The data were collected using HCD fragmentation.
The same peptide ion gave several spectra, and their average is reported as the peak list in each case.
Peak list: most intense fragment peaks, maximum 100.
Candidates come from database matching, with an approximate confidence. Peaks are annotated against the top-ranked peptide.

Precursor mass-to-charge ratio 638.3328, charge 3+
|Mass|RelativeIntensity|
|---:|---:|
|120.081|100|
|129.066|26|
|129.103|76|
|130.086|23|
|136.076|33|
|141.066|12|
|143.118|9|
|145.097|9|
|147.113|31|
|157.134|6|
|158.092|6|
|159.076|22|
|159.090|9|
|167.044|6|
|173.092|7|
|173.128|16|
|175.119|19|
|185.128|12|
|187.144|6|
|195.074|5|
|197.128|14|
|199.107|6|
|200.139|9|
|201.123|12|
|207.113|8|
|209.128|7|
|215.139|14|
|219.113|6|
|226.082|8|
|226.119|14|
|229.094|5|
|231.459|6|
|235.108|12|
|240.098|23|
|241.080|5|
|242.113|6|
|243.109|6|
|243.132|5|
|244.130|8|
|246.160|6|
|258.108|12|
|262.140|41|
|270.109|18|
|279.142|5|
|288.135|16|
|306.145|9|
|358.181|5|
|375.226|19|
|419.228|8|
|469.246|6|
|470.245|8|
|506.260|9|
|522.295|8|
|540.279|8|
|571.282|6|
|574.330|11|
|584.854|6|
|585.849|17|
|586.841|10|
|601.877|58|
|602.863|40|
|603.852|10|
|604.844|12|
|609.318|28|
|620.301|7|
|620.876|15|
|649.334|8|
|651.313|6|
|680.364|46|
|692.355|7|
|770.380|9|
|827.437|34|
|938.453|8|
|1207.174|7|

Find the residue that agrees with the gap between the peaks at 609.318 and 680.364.
Taking the difference yields 71.046, in agreement with alanine (A), residue mass 71.037.

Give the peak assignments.
mz,ion
147.113,y1
262.140,y2
375.226,y3
522.295,y4
609.318,y5
680.364,y6
827.437,y7
258.108,b2
129.103,y1-H2O
130.086,y1-NH3
244.130,y2-H2O
240.098,b2-H2O
241.080,b2-NH3
288.135,internal FAS-H2O
306.145,internal FAS
419.228,internal ASFI
120.081,imm(F)

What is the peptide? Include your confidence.
EQIM[Oxidation]VLNNKFASFIDK 99%

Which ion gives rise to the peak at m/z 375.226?
m/z: 375.226 | Ion: y3 | Description: the last 3 residues (IDK), charge 1+

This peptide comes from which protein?
Keratin, type II cytoskeletal 1b (KRT77, Q7Z794), residues 166 to 181.